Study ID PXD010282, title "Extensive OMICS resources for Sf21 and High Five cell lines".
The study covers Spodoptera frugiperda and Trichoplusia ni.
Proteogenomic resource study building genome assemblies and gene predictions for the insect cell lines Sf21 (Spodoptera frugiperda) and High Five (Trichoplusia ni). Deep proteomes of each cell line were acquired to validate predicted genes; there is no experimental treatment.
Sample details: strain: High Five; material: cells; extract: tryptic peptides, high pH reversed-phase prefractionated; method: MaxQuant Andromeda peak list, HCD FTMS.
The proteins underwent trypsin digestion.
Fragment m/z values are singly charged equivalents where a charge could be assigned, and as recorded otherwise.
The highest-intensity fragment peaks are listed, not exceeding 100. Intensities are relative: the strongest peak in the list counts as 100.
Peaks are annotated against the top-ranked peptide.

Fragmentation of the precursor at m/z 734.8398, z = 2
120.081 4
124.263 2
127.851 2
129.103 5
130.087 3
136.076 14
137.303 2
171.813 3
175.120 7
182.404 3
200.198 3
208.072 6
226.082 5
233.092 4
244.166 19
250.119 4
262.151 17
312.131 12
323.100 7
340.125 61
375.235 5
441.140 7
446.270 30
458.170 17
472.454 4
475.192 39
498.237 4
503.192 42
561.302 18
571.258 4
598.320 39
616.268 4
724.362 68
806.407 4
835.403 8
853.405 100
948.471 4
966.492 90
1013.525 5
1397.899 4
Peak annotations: 175.120 [y1 +R], 262.151 [y2 +S], 375.235 [y3 +L], 446.270 [y4 +A], 561.302 [y5 +D], 724.362 [y6 +Y], 853.405 [y7 +E], 966.492 [y8 +L], 226.082 [b2 +[Gln->pyro-Glu]-QN], 340.125 [b3 +N], 503.192 [b4 +Y], 616.268 [b5 +L], 835.403 [y7-H2O], 948.471 [y8-H2O], 208.072 [b2-H2O], 323.100 [b3-NH3], 312.131 [a3], 475.192 [a4], 136.076 [Imm-Y]
Likeliest peptide: [Gln->pyro-Glu]-QNNYLEYDALSR
Confidence: 0.50
Runners-up: [Gln->pyro-Glu]-QNNYLEYDAISR, 0.50